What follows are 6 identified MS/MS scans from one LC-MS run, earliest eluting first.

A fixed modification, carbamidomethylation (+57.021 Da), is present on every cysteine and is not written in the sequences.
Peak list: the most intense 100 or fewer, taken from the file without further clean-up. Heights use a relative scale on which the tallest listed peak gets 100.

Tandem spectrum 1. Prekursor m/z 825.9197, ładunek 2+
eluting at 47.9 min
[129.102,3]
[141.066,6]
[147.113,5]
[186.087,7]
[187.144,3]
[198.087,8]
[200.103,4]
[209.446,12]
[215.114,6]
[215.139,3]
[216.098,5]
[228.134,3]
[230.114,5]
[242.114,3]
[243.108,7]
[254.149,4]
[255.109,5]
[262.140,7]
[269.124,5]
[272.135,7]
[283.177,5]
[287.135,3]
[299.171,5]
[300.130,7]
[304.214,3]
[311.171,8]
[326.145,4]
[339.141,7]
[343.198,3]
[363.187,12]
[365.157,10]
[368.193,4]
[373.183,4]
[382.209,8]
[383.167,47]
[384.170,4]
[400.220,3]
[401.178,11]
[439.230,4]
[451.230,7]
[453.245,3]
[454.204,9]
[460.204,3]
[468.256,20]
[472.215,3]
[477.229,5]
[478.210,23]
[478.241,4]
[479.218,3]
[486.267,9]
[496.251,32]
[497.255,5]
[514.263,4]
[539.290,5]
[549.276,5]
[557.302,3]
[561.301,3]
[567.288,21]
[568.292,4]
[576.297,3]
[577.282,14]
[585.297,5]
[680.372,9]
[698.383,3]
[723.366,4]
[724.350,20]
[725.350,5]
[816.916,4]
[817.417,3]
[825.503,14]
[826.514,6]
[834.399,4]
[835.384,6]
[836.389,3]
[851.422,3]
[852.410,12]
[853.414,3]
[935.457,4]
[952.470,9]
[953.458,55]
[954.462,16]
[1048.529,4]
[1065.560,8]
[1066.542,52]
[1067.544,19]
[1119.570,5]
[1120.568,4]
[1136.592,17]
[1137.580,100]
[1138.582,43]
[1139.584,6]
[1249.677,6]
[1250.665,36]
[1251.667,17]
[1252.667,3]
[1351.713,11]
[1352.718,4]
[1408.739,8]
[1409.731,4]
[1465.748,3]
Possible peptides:
#1 GGAGGTIALTQFVN[+0.9840]TDK (firm)
Molecular formula: C71H115N19O26
Explained intensity: 76%
Residues whose order the peaks leave open: G1-A3
Peak identities: [(129.10, "y(1)-H2O"), (147.11, "y(1)"), (186.09, "b(3)"), (187.14, "internal TI-CO"), (198.09, "internal GGT-H2O"), (215.11, "a(4)"), (215.14, "internal TI"), (216.10, "internal GGT"), (230.11, "internal TQ"), (243.11, "b(4)"), (262.14, "y(2)"), (272.14, "a(5)"), (287.14, "internal AGGT"), (300.13, "b(5)"), (343.20, "internal LTQ"), (363.19, "y(3)"), (373.18, "a(6)"), (383.17, "b(6)-H2O"), (384.17, "b(6)-H2O isotope"), (401.18, "b(6)"), (460.20, "y(4)-H2O"), (477.23, "y(8) 2+"), (478.21, "y(4)"), (479.22, "y(4) isotope"), (486.27, "a(7)"), (496.25, "b(7)-H2O"), (497.26, "b(7)-H2O isotope"), (514.26, "b(7)"), (557.30, "a(8)"), (567.29, "b(8)-H2O"), (568.29, "b(8)-H2O isotope"), (577.28, "y(5)"), (585.30, "b(8)"), (680.37, "b(9)-H2O"), (698.38, "b(9)"), (724.35, "y(6)"), (725.35, "y(6) isotope"), (816.92, "precursor-H2O 2+"), (817.42, "precursor-H2O 2+ isotope"), (834.40, "y(7)-H2O"), (835.38, "y(7)-NH3"), (836.39, "y(7)-NH3 isotope"), (852.41, "y(7)"), (853.41, "y(7) isotope"), (953.46, "y(8)"), (954.46, "y(8) isotope"), (1048.53, "y(9)-H2O"), (1066.54, "y(9)"), (1067.54, "y(9) isotope"), (1119.57, "y(10)-H2O"), (1120.57, "y(10)-H2O isotope"), (1137.58, "y(10)"), (1138.58, "y(10) isotope"), (1139.58, "y(10) 2nd isotope"), (1250.67, "y(11)"), (1251.67, "y(11) isotope"), (1252.67, "y(11) 2nd isotope"), (1351.71, "y(12)"), (1352.72, "y(12) isotope"), (1408.74, "y(13)"), (1409.73, "y(13) isotope"), (1465.75, "y(14)")]

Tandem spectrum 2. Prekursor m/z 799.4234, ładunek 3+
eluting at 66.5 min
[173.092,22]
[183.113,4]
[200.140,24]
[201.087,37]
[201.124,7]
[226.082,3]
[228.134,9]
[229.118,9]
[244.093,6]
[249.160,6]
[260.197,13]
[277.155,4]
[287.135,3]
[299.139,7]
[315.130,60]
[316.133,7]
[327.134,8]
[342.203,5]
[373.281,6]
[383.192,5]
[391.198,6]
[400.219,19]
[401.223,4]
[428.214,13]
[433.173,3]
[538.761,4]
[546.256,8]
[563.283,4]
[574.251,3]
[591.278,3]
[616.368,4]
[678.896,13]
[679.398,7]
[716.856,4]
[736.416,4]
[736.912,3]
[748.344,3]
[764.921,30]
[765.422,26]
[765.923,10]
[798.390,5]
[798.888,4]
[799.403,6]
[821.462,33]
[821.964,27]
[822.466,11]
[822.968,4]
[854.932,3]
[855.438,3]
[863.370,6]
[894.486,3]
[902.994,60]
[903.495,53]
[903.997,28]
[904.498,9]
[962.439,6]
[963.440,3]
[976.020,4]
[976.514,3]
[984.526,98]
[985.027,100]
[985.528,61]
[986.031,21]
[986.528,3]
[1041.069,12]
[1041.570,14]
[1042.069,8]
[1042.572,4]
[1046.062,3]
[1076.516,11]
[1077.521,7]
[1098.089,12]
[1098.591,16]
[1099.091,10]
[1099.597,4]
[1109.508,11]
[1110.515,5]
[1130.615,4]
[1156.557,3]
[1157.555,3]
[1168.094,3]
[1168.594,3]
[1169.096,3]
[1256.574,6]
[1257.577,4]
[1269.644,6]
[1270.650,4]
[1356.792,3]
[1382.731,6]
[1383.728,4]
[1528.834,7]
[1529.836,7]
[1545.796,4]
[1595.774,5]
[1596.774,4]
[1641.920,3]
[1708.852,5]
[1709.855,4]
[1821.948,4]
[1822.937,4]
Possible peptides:
#1 AENIYYIGDLIQRTENELLK isolated at M+1 (firm)
Molecular formula: C107H171N27O35
Explained intensity: 85%
Residues whose order the peaks leave open: A1-E2, Q12-E15, N16-E17, L19-K20
Peak identities: [(173.09, "a(2)"), (200.14, "internal NI-CO"), (201.09, "b(2)"), (201.12, "internal DL-CO"), (226.08, "internal EN-H2O"), (228.13, "internal NI"), (229.12, "internal DL"), (244.09, "internal EN"), (249.16, "internal IY-CO"), (260.20, "y(2)"), (277.16, "internal IY"), (287.14, "a(3)"), (299.14, "internal YY-CO"), (315.13, "b(3)"), (316.13, "b(3) isotope"), (327.13, "internal YY"), (342.20, "internal DLI"), (373.28, "y(3)"), (391.20, "internal NIY"), (400.22, "a(4)"), (401.22, "a(4) isotope"), (428.21, "b(4)"), (563.28, "a(5)"), (574.25, "b(5)-NH3"), (591.28, "b(5)"), (616.37, "y(5)"), (678.90, "y(11) 2+"), (679.40, "y(11) 2+ isotope"), (736.42, "y(12) 2+"), (736.91, "y(12) 2+ isotope"), (764.92, "y(13) 2+"), (765.42, "y(13) 2+ isotope"), (765.92, "y(13) 2+ 2nd isotope"), (821.46, "y(14) 2+"), (821.96, "y(14) 2+ isotope"), (822.47, "y(14) 2+ 2nd isotope"), (822.97, "y(14) 2+ 3rd isotope"), (894.49, "y(15)-NH3 2+"), (902.99, "y(15) 2+"), (903.50, "y(15) 2+ isotope"), (904.00, "y(15) 2+ 2nd isotope"), (904.50, "y(15) 2+ 3rd isotope"), (976.02, "y(16)-NH3 2+"), (976.51, "y(16)-NH3 2+ isotope"), (984.53, "y(16) 2+"), (985.03, "y(16) 2+ isotope"), (985.53, "y(16) 2+ 2nd isotope"), (986.03, "y(16) 2+ 3rd isotope"), (1041.07, "y(17) 2+"), (1041.57, "y(17) 2+ isotope"), (1042.07, "y(17) 2+ 2nd isotope"), (1042.57, "y(17) 2+ 3rd isotope"), (1098.09, "y(18) 2+"), (1098.59, "y(18) 2+ isotope"), (1099.09, "y(18) 2+ 2nd isotope"), (1099.60, "y(18) 2+ 3rd isotope"), (1130.62, "y(9)"), (1356.79, "y(11)"), (1528.83, "y(13)"), (1529.84, "y(13) isotope"), (1641.92, "y(14)")]

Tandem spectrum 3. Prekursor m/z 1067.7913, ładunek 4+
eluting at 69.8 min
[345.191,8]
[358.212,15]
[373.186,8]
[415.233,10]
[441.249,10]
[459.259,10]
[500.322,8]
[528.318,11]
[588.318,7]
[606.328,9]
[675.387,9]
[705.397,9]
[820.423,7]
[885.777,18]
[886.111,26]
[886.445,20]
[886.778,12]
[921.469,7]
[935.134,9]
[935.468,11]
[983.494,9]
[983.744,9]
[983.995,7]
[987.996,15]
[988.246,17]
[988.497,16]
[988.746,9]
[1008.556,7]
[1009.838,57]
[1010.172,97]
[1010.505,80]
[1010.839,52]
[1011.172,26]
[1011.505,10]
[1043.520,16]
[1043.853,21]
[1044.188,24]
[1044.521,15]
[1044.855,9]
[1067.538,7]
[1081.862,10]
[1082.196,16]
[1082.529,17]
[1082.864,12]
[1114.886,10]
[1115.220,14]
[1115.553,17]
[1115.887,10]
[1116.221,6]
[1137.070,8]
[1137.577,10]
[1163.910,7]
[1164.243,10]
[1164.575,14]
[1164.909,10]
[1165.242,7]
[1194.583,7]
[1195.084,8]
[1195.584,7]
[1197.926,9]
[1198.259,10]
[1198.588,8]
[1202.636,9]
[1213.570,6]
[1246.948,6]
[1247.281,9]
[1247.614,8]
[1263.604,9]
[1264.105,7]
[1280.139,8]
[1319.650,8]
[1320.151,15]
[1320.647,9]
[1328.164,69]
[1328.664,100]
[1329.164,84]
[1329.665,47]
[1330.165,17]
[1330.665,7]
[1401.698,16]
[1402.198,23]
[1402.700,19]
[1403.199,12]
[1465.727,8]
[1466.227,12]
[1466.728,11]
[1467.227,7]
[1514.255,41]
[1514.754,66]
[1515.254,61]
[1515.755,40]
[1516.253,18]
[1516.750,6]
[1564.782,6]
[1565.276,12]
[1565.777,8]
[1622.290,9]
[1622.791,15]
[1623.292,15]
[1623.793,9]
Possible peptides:
#1 FGLPIFTFVDTPGAFPGIDAEERGQSEAIGHNLYVMAGLK isolated at M+3 (firm)
Molecular formula: C196H294N48O57S
Explained intensity: 81%
Residues whose order the peaks leave open: F1-P4, G13-A14, P16-I18, A20-I29, G30-H31, N32-K40
Peak identities: [(358.21, "internal PIF"), (373.19, "internal PGAF"), (415.23, "b(4)"), (459.26, "internal PIFT"), (500.32, "a(5)"), (528.32, "b(5)"), (606.33, "internal PIFTF"), (675.39, "b(6)"), (705.40, "internal PIFTFV"), (885.78, "y(25) 3+"), (886.11, "y(25) 3+ isotope"), (886.45, "y(25) 3+ 2nd isotope"), (886.78, "y(25) 3+ 3rd isotope"), (1008.56, "y(9)"), (1009.84, "y(29) 3+"), (1010.17, "y(29) 3+ isotope"), (1010.51, "y(29) 3+ 2nd isotope"), (1010.84, "y(29) 3+ 3rd isotope"), (1043.52, "y(30) 3+"), (1043.85, "y(30) 3+ isotope"), (1044.19, "y(30) 3+ 2nd isotope"), (1044.52, "y(30) 3+ 3rd isotope"), (1081.86, "y(31) 3+"), (1082.20, "y(31) 3+ isotope"), (1082.53, "y(31) 3+ 2nd isotope"), (1082.86, "y(31) 3+ 3rd isotope"), (1114.89, "y(32) 3+"), (1115.22, "y(32) 3+ isotope"), (1115.55, "y(32) 3+ 2nd isotope"), (1115.89, "y(32) 3+ 3rd isotope"), (1137.07, "y(21) 2+"), (1137.58, "y(21) 2+ isotope"), (1163.91, "y(33) 3+"), (1164.24, "y(33) 3+ isotope"), (1164.58, "y(33) 3+ 2nd isotope"), (1164.91, "y(33) 3+ 3rd isotope"), (1194.58, "y(22) 2+"), (1195.08, "y(22) 2+ isotope"), (1195.58, "y(22) 2+ 2nd isotope"), (1202.64, "y(11)"), (1319.65, "y(25)-NH3 2+"), (1320.15, "y(25)-NH3 2+ isotope"), (1320.65, "y(25)-NH3 2+ 2nd isotope"), (1328.16, "y(25) 2+"), (1328.66, "y(25) 2+ isotope"), (1329.16, "y(25) 2+ 2nd isotope"), (1329.67, "y(25) 2+ 3rd isotope"), (1401.70, "y(26) 2+"), (1402.20, "y(26) 2+ isotope"), (1402.70, "y(26) 2+ 2nd isotope"), (1403.20, "y(26) 2+ 3rd isotope"), (1465.73, "y(28) 2+"), (1466.23, "y(28) 2+ isotope"), (1466.73, "y(28) 2+ 2nd isotope"), (1467.23, "y(28) 2+ 3rd isotope"), (1514.26, "y(29) 2+"), (1514.75, "y(29) 2+ isotope"), (1515.25, "y(29) 2+ 2nd isotope"), (1515.76, "y(29) 2+ 3rd isotope"), (1564.78, "y(30) 2+"), (1565.28, "y(30) 2+ isotope"), (1565.78, "y(30) 2+ 2nd isotope"), (1622.29, "y(31) 2+"), (1622.79, "y(31) 2+ isotope"), (1623.29, "y(31) 2+ 2nd isotope"), (1623.79, "y(31) 2+ 3rd isotope")]

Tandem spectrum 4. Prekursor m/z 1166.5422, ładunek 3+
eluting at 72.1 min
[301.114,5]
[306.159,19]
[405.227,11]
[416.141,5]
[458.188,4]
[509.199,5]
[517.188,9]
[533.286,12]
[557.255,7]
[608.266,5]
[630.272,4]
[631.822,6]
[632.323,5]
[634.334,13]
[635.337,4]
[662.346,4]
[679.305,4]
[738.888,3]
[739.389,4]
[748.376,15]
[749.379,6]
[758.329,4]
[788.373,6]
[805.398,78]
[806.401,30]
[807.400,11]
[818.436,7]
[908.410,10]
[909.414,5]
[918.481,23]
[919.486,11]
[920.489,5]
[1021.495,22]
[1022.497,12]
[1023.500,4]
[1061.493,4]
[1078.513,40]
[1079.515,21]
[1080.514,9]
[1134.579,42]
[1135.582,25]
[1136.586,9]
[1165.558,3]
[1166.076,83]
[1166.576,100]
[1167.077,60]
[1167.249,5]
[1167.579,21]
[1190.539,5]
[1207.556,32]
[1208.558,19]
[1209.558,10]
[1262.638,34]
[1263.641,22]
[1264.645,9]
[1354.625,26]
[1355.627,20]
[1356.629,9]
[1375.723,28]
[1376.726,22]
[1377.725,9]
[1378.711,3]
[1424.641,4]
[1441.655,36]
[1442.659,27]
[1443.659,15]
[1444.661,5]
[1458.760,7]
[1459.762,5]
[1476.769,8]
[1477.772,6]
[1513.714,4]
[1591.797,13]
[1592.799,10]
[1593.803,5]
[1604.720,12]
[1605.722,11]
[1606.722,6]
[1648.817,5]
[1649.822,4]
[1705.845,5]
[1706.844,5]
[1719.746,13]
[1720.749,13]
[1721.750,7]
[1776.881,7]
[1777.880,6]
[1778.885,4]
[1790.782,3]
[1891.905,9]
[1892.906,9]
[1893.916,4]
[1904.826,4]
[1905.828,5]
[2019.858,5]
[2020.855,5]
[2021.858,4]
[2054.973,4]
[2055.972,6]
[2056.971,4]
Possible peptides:
#1 DVENVVDHIIQLTDGGADYSFECIGNTQVMR isolated at M+2 (firm)
Molecular formula: C148H231N41O53S2
Explained intensity: 76%
Residues whose order the peaks leave open: D1-N4, V6-H8, M30-R31
Peak identities: [(301.11, "internal DGGA"), (306.16, "y(2)"), (405.23, "y(3)"), (458.19, "b(4)"), (533.29, "y(4)"), (557.26, "b(5)"), (631.82, "b(11) 2+"), (632.32, "b(11) 2+ isotope"), (634.33, "y(5)"), (635.34, "y(5) isotope"), (738.89, "b(13) 2+"), (739.39, "b(13) 2+ isotope"), (748.38, "y(6)"), (749.38, "y(6) isotope"), (788.37, "y(7)-NH3"), (805.40, "y(7)"), (806.40, "y(7) isotope"), (807.40, "y(7) 2nd isotope"), (908.41, "b(8)"), (909.41, "b(8) isotope"), (918.48, "y(8)"), (919.49, "y(8) isotope"), (920.49, "y(8) 2nd isotope"), (1021.50, "b(9)"), (1022.50, "b(9) isotope"), (1023.50, "b(9) 2nd isotope"), (1061.49, "y(9)-NH3"), (1078.51, "y(9)"), (1079.52, "y(9) isotope"), (1080.51, "y(9) 2nd isotope"), (1134.58, "b(10)"), (1135.58, "b(10) isotope"), (1136.59, "b(10) 2nd isotope"), (1190.54, "y(10)-NH3"), (1207.56, "y(10)"), (1208.56, "y(10) isotope"), (1209.56, "y(10) 2nd isotope"), (1262.64, "b(11)"), (1263.64, "b(11) isotope"), (1264.65, "b(11) 2nd isotope"), (1354.63, "y(11)"), (1355.63, "y(11) isotope"), (1356.63, "y(11) 2nd isotope"), (1375.72, "b(12)"), (1376.73, "b(12) isotope"), (1377.73, "b(12) 2nd isotope"), (1424.64, "y(12)-NH3"), (1441.66, "y(12)"), (1442.66, "y(12) isotope"), (1443.66, "y(12) 2nd isotope"), (1444.66, "y(12) 3rd isotope"), (1458.76, "b(13)-H2O"), (1459.76, "b(13)-H2O isotope"), (1476.77, "b(13)"), (1477.77, "b(13) isotope"), (1591.80, "b(14)"), (1592.80, "b(14) isotope"), (1593.80, "b(14) 2nd isotope"), (1604.72, "y(13)"), (1605.72, "y(13) isotope"), (1606.72, "y(13) 2nd isotope"), (1648.82, "b(15)"), (1649.82, "b(15) isotope"), (1705.85, "b(16)"), (1706.84, "b(16) isotope"), (1719.75, "y(14)"), (1720.75, "y(14) isotope"), (1721.75, "y(14) 2nd isotope"), (1776.88, "b(17)"), (1777.88, "b(17) isotope"), (1778.89, "b(17) 2nd isotope"), (1790.78, "y(15)"), (1891.91, "b(18)"), (1892.91, "b(18) isotope"), (1893.92, "b(18) 2nd isotope"), (1904.83, "y(17)"), (1905.83, "y(17) isotope"), (2019.86, "y(18)"), (2020.86, "y(18) isotope"), (2021.86, "y(18) 2nd isotope"), (2054.97, "b(19)"), (2055.97, "b(19) isotope"), (2056.97, "b(19) 2nd isotope")]

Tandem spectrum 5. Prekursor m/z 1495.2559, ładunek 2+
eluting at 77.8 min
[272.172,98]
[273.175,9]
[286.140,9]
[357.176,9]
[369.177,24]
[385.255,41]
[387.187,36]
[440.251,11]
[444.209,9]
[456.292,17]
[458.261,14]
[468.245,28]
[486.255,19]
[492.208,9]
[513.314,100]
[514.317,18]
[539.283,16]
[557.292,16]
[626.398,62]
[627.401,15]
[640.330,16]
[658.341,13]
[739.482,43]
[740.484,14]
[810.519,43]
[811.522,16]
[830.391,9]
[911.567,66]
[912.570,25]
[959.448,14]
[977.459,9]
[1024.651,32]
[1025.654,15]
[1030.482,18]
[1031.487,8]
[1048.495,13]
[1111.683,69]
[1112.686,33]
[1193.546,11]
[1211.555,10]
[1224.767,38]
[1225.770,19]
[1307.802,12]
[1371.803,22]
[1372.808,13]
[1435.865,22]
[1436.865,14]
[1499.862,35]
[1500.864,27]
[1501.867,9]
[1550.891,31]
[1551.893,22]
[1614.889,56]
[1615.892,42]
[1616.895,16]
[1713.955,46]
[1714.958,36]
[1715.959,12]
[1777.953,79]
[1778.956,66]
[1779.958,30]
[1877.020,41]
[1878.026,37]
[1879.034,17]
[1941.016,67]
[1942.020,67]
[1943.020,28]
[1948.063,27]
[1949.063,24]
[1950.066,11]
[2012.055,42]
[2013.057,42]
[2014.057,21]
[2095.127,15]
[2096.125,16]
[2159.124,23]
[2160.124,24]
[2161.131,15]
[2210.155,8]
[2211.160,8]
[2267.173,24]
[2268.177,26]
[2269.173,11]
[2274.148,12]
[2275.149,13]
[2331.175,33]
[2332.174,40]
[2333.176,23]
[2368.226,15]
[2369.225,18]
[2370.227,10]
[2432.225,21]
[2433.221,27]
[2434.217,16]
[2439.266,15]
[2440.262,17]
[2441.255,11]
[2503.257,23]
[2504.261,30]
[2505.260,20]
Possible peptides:
#1 GLDTVATGDFAYYDQM[+15.9949]LSLTALLGALPR isolated at M+1 (firm)
Molecular formula: C134H210N32O43S
Explained intensity: 99%
Residues whose order the peaks leave open: G1-D3, P27-R28
Peak identities: [(272.17, "y(2)"), (273.18, "y(2) isotope"), (286.14, "b(3)"), (369.18, "b(4)-H2O"), (385.26, "y(3)"), (387.19, "b(4)"), (456.29, "y(4)"), (458.26, "a(5)"), (468.25, "b(5)-H2O"), (486.26, "b(5)"), (513.31, "y(5)"), (514.32, "y(5) isotope"), (539.28, "b(6)-H2O"), (557.29, "b(6)"), (626.40, "y(6)"), (627.40, "y(6) isotope"), (640.33, "b(7)-H2O"), (658.34, "b(7)"), (739.48, "y(7)"), (740.48, "y(7) isotope"), (810.52, "y(8)"), (811.52, "y(8) isotope"), (830.39, "b(9)"), (911.57, "y(9)"), (912.57, "y(9) isotope"), (959.45, "b(10)-H2O"), (977.46, "b(10)"), (1024.65, "y(10)"), (1025.65, "y(10) isotope"), (1030.48, "b(11)-H2O"), (1031.49, "b(11)-H2O isotope"), (1048.50, "b(11)"), (1111.68, "y(11)"), (1112.69, "y(11) isotope"), (1193.55, "b(12)-H2O"), (1211.56, "b(12)"), (1224.77, "y(12)"), (1225.77, "y(12) isotope"), (1307.80, "y(13)-CH4SO"), (1371.80, "y(13)"), (1372.81, "y(13) isotope"), (1435.87, "y(14)-CH4SO"), (1436.87, "y(14)-CH4SO isotope"), (1499.86, "y(14)"), (1500.86, "y(14) isotope"), (1501.87, "y(14) 2nd isotope"), (1550.89, "y(15)-CH4SO"), (1551.89, "y(15)-CH4SO isotope"), (1614.89, "y(15)"), (1615.89, "y(15) isotope"), (1616.90, "y(15) 2nd isotope"), (1713.96, "y(16)-CH4SO"), (1714.96, "y(16)-CH4SO isotope"), (1715.96, "y(16)-CH4SO 2nd isotope"), (1777.95, "y(16)"), (1778.96, "y(16) isotope"), (1779.96, "y(16) 2nd isotope"), (1877.02, "y(17)-CH4SO"), (1878.03, "y(17)-CH4SO isotope"), (1879.03, "y(17)-CH4SO 2nd isotope"), (1941.02, "y(17)"), (1942.02, "y(17) isotope"), (1943.02, "y(17) 2nd isotope"), (1948.06, "y(18)-CH4SO"), (1949.06, "y(18)-CH4SO isotope"), (1950.07, "y(18)-CH4SO 2nd isotope"), (2012.06, "y(18)"), (2013.06, "y(18) isotope"), (2014.06, "y(18) 2nd isotope"), (2095.13, "y(19)-CH4SO"), (2096.13, "y(19)-CH4SO isotope"), (2159.12, "y(19)"), (2160.12, "y(19) isotope"), (2161.13, "y(19) 2nd isotope"), (2210.16, "y(20)-CH4SO"), (2211.16, "y(20)-CH4SO isotope"), (2267.17, "y(21)-CH4SO"), (2268.18, "y(21)-CH4SO isotope"), (2269.17, "y(21)-CH4SO 2nd isotope"), (2274.15, "y(20)"), (2275.15, "y(20) isotope"), (2331.18, "y(21)"), (2332.17, "y(21) isotope"), (2333.18, "y(21) 2nd isotope"), (2368.23, "y(22)-CH4SO"), (2369.23, "y(22)-CH4SO isotope"), (2370.23, "y(22)-CH4SO 2nd isotope"), (2432.23, "y(22)"), (2433.22, "y(22) isotope"), (2434.22, "y(22) 2nd isotope"), (2439.27, "y(23)-CH4SO"), (2440.26, "y(23)-CH4SO isotope"), (2441.26, "y(23)-CH4SO 2nd isotope"), (2503.26, "y(23)"), (2504.26, "y(23) isotope"), (2505.26, "y(23) 2nd isotope")]

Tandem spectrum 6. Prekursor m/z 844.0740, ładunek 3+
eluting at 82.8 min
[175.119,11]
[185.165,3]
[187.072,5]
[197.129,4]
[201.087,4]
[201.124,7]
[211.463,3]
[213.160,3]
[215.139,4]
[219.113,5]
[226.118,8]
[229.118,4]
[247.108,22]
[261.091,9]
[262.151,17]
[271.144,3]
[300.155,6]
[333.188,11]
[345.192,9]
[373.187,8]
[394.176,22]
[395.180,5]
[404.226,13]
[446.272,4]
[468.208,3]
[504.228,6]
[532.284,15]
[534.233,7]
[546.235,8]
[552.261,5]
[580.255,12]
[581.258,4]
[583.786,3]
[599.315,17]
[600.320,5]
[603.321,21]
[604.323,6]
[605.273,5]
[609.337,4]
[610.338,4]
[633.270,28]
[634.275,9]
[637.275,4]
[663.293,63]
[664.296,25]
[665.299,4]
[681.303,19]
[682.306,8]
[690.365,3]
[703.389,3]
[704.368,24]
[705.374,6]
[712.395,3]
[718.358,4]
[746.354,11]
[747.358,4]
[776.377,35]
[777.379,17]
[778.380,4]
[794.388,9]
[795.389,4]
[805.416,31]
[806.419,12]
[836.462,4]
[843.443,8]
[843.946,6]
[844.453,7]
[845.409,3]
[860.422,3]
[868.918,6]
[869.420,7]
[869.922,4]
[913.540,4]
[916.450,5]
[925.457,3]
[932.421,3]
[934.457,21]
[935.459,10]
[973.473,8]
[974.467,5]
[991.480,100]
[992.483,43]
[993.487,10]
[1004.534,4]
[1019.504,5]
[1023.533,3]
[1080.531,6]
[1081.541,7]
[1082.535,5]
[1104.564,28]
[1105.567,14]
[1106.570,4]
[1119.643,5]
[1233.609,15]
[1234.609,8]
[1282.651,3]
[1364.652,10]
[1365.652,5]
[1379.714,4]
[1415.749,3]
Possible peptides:
#1 [+26.0157]-YGFWTLPAGFMEIGETTAQAASR (good)
Explained intensity: 79%
Residues whose order the peaks leave open: Y1-G2, P7-G9
Peak identities: [(175.12, "y(1)"), (187.07, "internal GE"), (197.13, "internal TL-H2O"), (215.14, "internal TL"), (219.11, "a(2)"), (226.12, "internal PAG"), (247.11, "b(2)"), (261.09, "internal ME"), (262.15, "y(2)"), (300.16, "internal EIG"), (333.19, "y(3)"), (373.19, "internal PAGF"), (394.18, "b(3)"), (395.18, "b(3) isotope"), (404.23, "y(4)"), (504.23, "internal PAGFM"), (532.28, "y(5)"), (552.26, "a(4)"), (580.26, "b(4)"), (581.26, "b(4) isotope"), (603.32, "y(6)"), (604.32, "y(6) isotope"), (633.27, "internal PAGFME"), (634.28, "internal PAGFME isotope"), (663.29, "b(5)-H2O"), (664.30, "b(5)-H2O isotope"), (665.30, "b(5)-H2O 2nd isotope"), (681.30, "b(5)"), (682.31, "b(5) isotope"), (704.37, "y(7)"), (705.37, "y(7) isotope"), (776.38, "b(6)-H2O"), (777.38, "b(6)-H2O isotope"), (778.38, "b(6)-H2O 2nd isotope"), (794.39, "b(6)"), (795.39, "b(6) isotope"), (805.42, "y(8)"), (806.42, "y(8) isotope"), (868.92, "y(17) 2+"), (869.42, "y(17) 2+ isotope"), (869.92, "y(17) 2+ 2nd isotope"), (916.45, "y(9)-H2O"), (925.46, "y(18) 2+"), (934.46, "y(9)"), (935.46, "y(9) isotope"), (973.47, "y(10)-H2O"), (991.48, "y(10)"), (992.48, "y(10) isotope"), (993.49, "y(10) 2nd isotope"), (1019.50, "b(9)"), (1104.56, "y(11)"), (1105.57, "y(11) isotope"), (1106.57, "y(11) 2nd isotope"), (1233.61, "y(12)"), (1234.61, "y(12) isotope"), (1364.65, "y(13)"), (1365.65, "y(13) isotope")]

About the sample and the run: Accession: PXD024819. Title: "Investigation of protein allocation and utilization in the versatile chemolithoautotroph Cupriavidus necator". The biological source of the sample is Cupriavidus necator H16. Experimental condition: strain: H16 (DSM 428); genome: GCA_000009285.2; material: whole cells; setting: chemostat steady state; medium: minimal medium, ammonium limitation (fructose carbon source); dilution rate: 0.20 per hour. Protein digestion was performed with trypsin. The peptide ions were fragmented by HCD; the mass spectrometer was Q Exactive HF.